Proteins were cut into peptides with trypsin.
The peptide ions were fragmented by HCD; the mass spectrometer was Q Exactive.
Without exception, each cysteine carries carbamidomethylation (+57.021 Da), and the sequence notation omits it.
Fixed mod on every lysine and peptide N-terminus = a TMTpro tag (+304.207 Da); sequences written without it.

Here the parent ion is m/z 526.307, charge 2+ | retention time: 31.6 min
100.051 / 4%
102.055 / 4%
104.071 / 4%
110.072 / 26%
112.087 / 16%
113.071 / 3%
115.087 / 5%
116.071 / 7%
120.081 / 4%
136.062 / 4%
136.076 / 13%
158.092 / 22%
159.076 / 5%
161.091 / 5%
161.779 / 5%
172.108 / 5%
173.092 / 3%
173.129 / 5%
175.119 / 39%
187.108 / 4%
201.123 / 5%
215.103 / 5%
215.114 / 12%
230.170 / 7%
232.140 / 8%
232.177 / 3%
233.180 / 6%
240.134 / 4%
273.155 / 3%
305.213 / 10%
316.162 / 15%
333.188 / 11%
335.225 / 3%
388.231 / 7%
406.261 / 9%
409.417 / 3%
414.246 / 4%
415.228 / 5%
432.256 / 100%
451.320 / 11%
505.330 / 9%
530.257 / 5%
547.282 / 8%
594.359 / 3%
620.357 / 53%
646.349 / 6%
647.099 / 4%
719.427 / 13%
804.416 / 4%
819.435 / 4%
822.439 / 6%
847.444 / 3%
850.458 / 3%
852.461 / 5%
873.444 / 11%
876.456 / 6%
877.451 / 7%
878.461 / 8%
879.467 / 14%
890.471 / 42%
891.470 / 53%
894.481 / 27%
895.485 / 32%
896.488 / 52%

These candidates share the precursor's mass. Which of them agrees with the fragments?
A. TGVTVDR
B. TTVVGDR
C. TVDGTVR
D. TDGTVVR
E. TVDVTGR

E, which is TVDVTGR. b and y ions matched: 3 for A, 4 for B, 7 for C, 3 for D and 10 for E.

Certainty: firm
Peak identities:
ion	m/z
imm(R-NH3)	112.09
y1-NH3	158.09
int. TG	159.08
int. VT-CO	173.13
y1	175.12
int. VD-CO	187.11
int. VT	201.12
int. VD	215.10
y2-NH3	215.11
y2	232.14
cleaved tag	305.21
y3-NH3	316.16
y3	333.19
b1	406.26
y4-H2O	414.25
y4-NH3	415.23
y4	432.26
b2	505.33
y5-NH3	530.26
y5	547.28
b3	620.36
y6	646.35
b4	719.43